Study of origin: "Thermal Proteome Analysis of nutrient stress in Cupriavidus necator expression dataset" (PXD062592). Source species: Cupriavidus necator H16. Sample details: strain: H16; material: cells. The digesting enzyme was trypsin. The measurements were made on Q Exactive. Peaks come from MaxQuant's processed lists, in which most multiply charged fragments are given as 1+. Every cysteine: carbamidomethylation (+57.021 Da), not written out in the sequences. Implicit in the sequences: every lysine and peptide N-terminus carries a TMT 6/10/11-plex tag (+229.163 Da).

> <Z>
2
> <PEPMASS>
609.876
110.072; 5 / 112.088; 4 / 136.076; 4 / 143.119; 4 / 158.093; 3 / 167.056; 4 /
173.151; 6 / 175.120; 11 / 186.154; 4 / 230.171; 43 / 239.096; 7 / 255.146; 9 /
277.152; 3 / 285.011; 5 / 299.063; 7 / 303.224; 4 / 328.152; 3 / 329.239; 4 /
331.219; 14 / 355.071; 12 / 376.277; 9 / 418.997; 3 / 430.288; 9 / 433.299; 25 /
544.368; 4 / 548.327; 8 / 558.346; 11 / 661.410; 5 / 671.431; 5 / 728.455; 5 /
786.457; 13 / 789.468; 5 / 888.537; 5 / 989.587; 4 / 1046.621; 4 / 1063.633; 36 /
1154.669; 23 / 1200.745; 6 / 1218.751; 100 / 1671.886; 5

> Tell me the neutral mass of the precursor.
Neutral mass: 1217.737 Da; formula: (m/z − 1.00728) × 2.

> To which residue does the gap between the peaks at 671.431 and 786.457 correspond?
The spacing of 115.026 matches aspartate (D), whose residue mass is 115.027.

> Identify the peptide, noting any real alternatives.
TVQIDGK [99%]

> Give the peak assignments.
376.277 (y1), 433.299 (y2), 548.327 (y3), 661.410 (y4), 789.468 (y5), 888.537 (y6), 331.219 (b1), 430.288 (b2), 558.346 (b3), 671.431 (b4), 786.457 (b5), 303.224 (a1), 1218.751 (precursor), 230.171 (tag ion)

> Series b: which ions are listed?
b1, b2, b3, b4 and b5.

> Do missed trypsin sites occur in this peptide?
Missed sites: 0.

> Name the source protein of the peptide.
Arginine biosynthesis bifunctional protein ArgJ (argJ, Q0K6N4), residues 167 to 173.